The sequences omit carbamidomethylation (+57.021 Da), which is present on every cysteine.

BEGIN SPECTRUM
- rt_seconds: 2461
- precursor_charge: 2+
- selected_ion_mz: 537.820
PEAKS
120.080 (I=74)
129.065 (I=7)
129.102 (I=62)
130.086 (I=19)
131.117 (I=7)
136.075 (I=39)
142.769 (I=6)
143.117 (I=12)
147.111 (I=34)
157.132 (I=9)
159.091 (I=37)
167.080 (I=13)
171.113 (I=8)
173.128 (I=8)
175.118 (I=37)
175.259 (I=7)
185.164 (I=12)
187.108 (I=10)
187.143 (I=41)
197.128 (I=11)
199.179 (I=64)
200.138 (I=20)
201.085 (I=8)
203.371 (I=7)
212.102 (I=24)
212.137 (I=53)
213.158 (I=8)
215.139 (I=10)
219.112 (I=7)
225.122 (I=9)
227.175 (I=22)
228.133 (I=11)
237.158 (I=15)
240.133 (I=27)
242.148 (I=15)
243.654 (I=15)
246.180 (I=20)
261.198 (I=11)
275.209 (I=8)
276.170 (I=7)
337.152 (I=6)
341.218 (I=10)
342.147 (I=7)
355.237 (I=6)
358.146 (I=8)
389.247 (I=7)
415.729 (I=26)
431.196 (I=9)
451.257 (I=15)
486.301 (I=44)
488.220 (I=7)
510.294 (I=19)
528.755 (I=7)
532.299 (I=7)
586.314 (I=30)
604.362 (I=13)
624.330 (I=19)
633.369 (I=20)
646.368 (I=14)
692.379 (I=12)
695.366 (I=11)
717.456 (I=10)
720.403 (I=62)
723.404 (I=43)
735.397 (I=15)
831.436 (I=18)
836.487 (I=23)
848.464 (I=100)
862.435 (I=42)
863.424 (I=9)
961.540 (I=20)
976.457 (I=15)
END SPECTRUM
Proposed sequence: ILQSFPTIR
Assignment confidence: near certain, 99%
Close rivals: -
Theoretical neutral mass: 1073.6233 Da | Explained intensity: 35% | Protein match: HAT C-terminal dimerisation domain-containing protein (gon-14, H2L033) | Location: 787-795 | Residues whose order the peaks leave open: T7-I8
Matched peaks: 120.080 imm(F); 175.118 y1; 199.179 a2; 227.175 b2; 243.654 y4^2+; 355.237 b3; 389.247 y3; 415.729 y7-H2O^2+; 486.301 y4; 633.369 y5; 720.403 y6; 831.436 y7-NH3; 848.464 y7; 961.540 y8

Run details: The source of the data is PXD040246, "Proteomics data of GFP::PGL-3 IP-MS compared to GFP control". Taxon: Caenorhabditis elegans. Conditions of this sample: material: embryos; treatment: heat stress (26 °C); extract: GFP-Trap immunoprecipitation. Protein digestion was performed with trypsin. MS instrument: Orbitrap Exploris 480 | fragmentation: HCD.